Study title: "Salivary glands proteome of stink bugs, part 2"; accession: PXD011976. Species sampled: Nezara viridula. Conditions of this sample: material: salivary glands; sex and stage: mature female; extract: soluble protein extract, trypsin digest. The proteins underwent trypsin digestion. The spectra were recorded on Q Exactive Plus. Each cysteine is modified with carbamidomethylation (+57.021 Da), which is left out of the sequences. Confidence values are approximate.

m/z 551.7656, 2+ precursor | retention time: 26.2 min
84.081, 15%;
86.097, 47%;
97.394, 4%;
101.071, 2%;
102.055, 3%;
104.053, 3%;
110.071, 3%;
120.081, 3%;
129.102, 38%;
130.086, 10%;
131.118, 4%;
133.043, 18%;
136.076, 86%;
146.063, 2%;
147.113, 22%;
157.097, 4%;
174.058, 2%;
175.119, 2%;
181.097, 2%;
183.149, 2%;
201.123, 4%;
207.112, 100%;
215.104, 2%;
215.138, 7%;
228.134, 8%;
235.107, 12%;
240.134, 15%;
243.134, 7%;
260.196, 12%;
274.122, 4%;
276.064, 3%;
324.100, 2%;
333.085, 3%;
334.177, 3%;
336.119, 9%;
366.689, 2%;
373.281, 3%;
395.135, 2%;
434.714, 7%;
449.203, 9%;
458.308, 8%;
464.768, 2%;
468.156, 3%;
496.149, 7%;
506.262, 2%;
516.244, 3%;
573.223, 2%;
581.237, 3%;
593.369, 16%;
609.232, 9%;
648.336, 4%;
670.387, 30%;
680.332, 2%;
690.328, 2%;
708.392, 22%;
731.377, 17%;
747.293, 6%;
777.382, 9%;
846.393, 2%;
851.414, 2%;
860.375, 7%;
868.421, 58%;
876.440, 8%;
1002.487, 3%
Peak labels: K-17 immonium = 84.081, L/I immonium = 86.097, y1-18 = 129.102, y1-17 = 130.086, C(cam) immonium = 133.043, Y immonium = 136.076, y1 = 147.113, a2 = 207.112, b2 = 235.107, y2 = 260.196, int. CD = 276.064, int. YC = 324.100, int. CDG = 333.085, int. GYL = 334.177, int. DGY = 336.119, y3 = 373.281, b3 = 395.135, y7(2+) = 434.714, int. DGYL = 449.203, int. YCDG = 496.149, y8(2+) = 516.244, y5 = 593.369, y6 = 708.392, y7 = 868.421
Candidates:
1) AYCDGYLIK (prob. 99%)
Precursor error: +0.1 ppm; Intensity explained: 71%; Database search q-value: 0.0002; Residues the ladder does not order: G5-Y6